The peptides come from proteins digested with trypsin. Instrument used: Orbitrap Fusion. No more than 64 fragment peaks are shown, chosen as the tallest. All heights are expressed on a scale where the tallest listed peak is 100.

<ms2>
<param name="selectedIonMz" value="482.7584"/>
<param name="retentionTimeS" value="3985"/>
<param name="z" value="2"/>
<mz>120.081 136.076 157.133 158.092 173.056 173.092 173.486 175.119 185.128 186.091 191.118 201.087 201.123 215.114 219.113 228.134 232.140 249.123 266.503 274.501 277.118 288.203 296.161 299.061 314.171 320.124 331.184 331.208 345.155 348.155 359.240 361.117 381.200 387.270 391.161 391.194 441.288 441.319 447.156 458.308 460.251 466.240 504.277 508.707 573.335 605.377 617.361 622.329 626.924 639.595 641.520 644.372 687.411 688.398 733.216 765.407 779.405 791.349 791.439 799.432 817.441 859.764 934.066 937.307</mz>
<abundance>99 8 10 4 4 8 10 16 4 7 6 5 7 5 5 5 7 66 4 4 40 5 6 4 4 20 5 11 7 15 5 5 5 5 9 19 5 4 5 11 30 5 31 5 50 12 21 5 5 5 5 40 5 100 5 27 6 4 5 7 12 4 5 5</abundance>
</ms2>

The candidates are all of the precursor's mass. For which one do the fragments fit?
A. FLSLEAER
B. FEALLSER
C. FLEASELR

It is B, FEALLSER.

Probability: 0.99
Peak labels: y1 (175.119) | y3 (391.194) | y4 (504.277) | y5 (617.361) | y6 (688.398) | y7 (817.441) | b2 (277.118) | b3 (348.155) | y1-NH3 (158.092) | y7-H2O (799.432) | a2 (249.123) | int. AL-CO (157.133) | int. EA-CO (173.092) | int. AL (185.128) | int. EA (201.087) | int. LS (201.123) | int. EAL-H2O (296.161) | int. EAL (314.171) | imm F (120.081)